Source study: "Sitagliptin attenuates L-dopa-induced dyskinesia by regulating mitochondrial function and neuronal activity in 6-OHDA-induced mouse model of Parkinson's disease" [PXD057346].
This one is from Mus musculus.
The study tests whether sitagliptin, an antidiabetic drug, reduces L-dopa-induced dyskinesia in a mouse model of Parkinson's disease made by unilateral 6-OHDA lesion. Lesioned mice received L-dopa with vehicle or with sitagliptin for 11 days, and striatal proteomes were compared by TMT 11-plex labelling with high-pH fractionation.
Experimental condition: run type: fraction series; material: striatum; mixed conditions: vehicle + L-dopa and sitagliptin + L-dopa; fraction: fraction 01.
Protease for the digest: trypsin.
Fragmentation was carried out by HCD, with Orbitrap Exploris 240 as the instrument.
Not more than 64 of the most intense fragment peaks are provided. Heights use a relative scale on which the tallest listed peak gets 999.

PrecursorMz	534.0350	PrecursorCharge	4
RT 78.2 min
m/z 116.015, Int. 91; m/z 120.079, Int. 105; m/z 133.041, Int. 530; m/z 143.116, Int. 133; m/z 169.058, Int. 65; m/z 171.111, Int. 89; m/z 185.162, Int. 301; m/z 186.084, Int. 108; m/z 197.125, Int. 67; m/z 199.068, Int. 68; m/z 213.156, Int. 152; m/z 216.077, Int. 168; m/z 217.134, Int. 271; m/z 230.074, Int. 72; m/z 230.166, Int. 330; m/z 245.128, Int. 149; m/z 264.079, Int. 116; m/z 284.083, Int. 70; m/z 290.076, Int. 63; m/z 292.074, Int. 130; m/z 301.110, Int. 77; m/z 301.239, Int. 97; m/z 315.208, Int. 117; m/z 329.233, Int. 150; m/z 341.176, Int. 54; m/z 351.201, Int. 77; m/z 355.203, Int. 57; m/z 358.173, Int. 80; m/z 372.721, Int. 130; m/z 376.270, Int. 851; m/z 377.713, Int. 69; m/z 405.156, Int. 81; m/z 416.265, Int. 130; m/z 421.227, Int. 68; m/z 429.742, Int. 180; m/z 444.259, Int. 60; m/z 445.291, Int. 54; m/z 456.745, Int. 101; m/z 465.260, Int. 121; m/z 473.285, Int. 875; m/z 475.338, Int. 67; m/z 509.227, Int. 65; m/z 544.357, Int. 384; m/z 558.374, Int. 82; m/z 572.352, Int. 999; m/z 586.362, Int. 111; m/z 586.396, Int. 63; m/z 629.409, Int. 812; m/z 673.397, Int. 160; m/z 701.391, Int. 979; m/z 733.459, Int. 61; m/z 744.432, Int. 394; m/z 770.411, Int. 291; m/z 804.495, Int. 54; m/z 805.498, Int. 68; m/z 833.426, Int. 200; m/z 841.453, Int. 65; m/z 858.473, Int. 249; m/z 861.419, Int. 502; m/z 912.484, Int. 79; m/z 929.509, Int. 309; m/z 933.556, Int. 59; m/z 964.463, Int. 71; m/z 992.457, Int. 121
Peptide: (+229.16)-VSGVEC(+57.02)MIVANDAT(-18.01)VK(+229.16)
Confidence in the match: fairly confident, 90%
PTMs: a TMT 6/10/11-plex tag on the N-terminus, carbamidomethylation on C6, dehydration on T14 and a TMT 6/10/11-plex tag on K16
Theoretical neutral mass: 2132.1375 Da
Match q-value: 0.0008
Stretches of unproven order: I8-V9
Identified fragments:
m/z 116.015, Int. 91 n/a; m/z 120.079, Int. 105 n/a; m/z 133.041, Int. 530 Imm-C(cam); m/z 143.116, Int. 133 internal VA-CO; m/z 169.058, Int. 65 n/a; m/z 171.111, Int. 89 internal VA; m/z 185.162, Int. 301 internal IV-CO; m/z 186.084, Int. 108 internal AN; m/z 197.125, Int. 67 n/a; m/z 199.068, Int. 68 n/a; m/z 213.156, Int. 152 internal IV; m/z 216.077, Int. 168 n/a; m/z 217.134, Int. 271 internal MI-CO; m/z 230.074, Int. 72 internal ND; m/z 230.166, Int. 330 tag ion; m/z 245.128, Int. 149 internal MI; m/z 264.079, Int. 116 internal C(+57.02)M-CO; m/z 284.083, Int. 70 n/a; m/z 290.076, Int. 63 internal EC(+57.02); m/z 292.074, Int. 130 internal C(+57.02)M; m/z 301.110, Int. 77 internal AND; m/z 301.239, Int. 97 a1; m/z 315.208, Int. 117 y4++; m/z 329.233, Int. 150 b1; m/z 341.176, Int. 54 n/a; m/z 351.201, Int. 77 n/a; m/z 355.203, Int. 57 n/a; m/z 358.173, Int. 80 n/a; m/z 372.721, Int. 130 y5++; m/z 376.270, Int. 851 y1; m/z 377.713, Int. 69 n/a; m/z 405.156, Int. 81 internal C(+57.02)MI; m/z 416.265, Int. 130 b2; m/z 421.227, Int. 68 y6-NH3++; m/z 429.742, Int. 180 y6++; m/z 444.259, Int. 60 n/a; m/z 445.291, Int. 54 a3; m/z 456.745, Int. 101 y7-NH3++; m/z 465.260, Int. 121 y7++; m/z 473.285, Int. 875 b3; m/z 475.338, Int. 67 y2; m/z 509.227, Int. 65 n/a; m/z 544.357, Int. 384 a4; m/z 558.374, Int. 82 y3; m/z 572.352, Int. 999 b4; m/z 586.362, Int. 111 n/a; m/z 586.396, Int. 63 n/a; m/z 629.409, Int. 812 y4; m/z 673.397, Int. 160 a5; m/z 701.391, Int. 979 b5; m/z 733.459, Int. 61 n/a; m/z 744.432, Int. 394 y5; m/z 770.411, Int. 291 n/a; m/z 804.495, Int. 54 n/a; m/z 805.498, Int. 68 n/a; m/z 833.426, Int. 200 a6; m/z 841.453, Int. 65 y6-NH3; m/z 858.473, Int. 249 y6; m/z 861.419, Int. 502 b6; m/z 912.484, Int. 79 y7-NH3; m/z 929.509, Int. 309 y7; m/z 933.556, Int. 59 n/a; m/z 964.463, Int. 71 a7; m/z 992.457, Int. 121 b7